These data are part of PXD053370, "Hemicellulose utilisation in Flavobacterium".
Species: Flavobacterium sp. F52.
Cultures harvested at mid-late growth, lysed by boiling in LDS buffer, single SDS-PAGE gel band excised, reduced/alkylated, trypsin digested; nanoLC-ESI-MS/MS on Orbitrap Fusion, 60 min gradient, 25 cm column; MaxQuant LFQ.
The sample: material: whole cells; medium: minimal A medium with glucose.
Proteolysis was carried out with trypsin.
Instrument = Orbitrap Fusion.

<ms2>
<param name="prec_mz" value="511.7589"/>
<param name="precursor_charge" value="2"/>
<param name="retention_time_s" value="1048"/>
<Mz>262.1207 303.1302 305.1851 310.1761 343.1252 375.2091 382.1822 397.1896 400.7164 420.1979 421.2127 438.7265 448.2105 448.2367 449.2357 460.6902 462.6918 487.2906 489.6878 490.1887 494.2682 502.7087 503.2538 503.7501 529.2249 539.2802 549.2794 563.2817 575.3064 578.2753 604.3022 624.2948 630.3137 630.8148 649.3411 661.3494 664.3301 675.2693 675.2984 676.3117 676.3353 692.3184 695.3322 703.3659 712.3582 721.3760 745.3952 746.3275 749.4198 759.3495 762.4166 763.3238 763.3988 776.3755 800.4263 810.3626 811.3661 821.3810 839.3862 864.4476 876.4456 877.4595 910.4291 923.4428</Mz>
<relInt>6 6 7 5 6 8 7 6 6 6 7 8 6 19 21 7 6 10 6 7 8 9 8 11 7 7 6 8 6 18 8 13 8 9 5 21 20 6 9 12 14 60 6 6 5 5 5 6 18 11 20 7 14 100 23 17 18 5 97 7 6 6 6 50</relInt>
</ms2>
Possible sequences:
1. VFDNVEATK (confidence 99%)
Molecular formula: C45H71N11O16
Precursor error: -4.7 ppm
Matched intensity: 24%
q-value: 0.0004
Order not shown by the fragments: N4-V5, E6-K9
Fragment matches: 448.2367 [y(4)] | 503.2538 [parent-NH3²⁺] | 661.3494 [y(6)] | 759.3495 [y(7)-NH3] | 776.3755 [y(7)] | 923.4428 [y(8)]
Another precursor seems to contribute: TGTVTMDVAK, charge 2, m/z 511.76; its peaks: 563.2817 [y(5)] | 664.3301 [y(6)] | 763.3988 [y(7)] | 864.4476 [y(8)]